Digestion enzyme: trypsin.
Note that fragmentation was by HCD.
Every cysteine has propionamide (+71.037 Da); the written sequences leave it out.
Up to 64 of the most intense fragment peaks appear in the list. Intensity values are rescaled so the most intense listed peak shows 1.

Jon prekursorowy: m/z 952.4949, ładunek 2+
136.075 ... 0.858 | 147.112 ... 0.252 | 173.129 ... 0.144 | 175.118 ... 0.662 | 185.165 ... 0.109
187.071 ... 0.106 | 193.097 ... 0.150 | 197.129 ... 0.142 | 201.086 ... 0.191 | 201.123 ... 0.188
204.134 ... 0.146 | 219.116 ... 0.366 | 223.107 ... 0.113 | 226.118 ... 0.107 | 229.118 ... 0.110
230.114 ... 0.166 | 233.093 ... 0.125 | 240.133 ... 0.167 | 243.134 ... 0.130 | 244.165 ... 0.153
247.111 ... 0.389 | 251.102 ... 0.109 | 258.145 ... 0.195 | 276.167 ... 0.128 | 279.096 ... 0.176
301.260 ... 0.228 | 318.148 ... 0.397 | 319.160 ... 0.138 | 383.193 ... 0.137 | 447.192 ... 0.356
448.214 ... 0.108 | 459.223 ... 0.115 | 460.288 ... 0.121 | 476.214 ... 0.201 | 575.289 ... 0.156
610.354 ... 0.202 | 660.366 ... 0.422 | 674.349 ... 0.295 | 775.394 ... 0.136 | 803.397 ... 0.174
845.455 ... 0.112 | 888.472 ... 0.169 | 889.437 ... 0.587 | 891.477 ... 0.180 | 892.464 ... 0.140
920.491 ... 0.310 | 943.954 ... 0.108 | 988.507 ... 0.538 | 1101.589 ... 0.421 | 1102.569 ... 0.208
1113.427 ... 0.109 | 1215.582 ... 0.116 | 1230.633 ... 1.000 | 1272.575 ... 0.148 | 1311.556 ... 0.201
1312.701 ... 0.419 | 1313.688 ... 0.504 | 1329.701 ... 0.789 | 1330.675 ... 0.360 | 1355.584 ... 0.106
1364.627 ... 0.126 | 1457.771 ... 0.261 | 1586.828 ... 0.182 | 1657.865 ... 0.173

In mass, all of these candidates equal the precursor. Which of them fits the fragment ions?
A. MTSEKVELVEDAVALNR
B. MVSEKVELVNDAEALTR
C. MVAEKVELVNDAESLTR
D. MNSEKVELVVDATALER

Answer: B
Counting the matched b and y ions gives 2 for A, 16 for B, 2 for C and 3 for D.

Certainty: confident, 99%
Marked peaks:
175.118: y1
187.071: DA internal
201.086: AE internal
201.123: VE-CO internal
229.118: VE internal
240.133: EK-H2O internal
243.134: EL internal
258.145: EK internal
276.167: y2
318.148: b3
447.192: b4
460.288: y4
575.289: b5
660.366: y6
674.349: b6
775.394: y7
803.397: b7
889.437: y8
988.507: y9
1101.589: y10
1230.633: y11
1329.701: y12
1586.828: y14